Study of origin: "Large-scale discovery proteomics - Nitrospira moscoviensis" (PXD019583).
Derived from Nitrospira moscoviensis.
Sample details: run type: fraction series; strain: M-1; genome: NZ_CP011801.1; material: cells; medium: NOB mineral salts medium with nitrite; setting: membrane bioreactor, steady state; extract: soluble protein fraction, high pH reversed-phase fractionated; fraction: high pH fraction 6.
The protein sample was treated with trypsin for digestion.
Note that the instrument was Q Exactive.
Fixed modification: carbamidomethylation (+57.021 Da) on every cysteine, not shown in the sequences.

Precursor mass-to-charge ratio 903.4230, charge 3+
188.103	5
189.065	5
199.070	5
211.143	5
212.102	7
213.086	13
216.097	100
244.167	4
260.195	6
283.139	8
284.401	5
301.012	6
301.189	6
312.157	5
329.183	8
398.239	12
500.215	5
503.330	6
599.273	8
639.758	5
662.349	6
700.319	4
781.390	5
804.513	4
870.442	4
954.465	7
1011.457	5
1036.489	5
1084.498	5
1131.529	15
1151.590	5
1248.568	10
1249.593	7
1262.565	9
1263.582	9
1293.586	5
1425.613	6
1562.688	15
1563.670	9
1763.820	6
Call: TNLPDFGTVTVHYMPDQECLELK isolated at M+1, probability 75%
Measured neutral mass: 2707.247 Da (M+1 peak)
Annotation: a_2 at 188.103 | b_2-NH3 at 199.070 | internal LP at 211.143 | internal PD at 213.086 | b_2 at 216.097 | y_2 at 260.195 | a_3 at 301.189 | b_3-NH3 at 312.157 | b_3 at 329.183 | y_5 at 662.349 | y_9 at 1131.529 | y_10 at 1262.565 | y_11 at 1425.613 | y_12 at 1562.688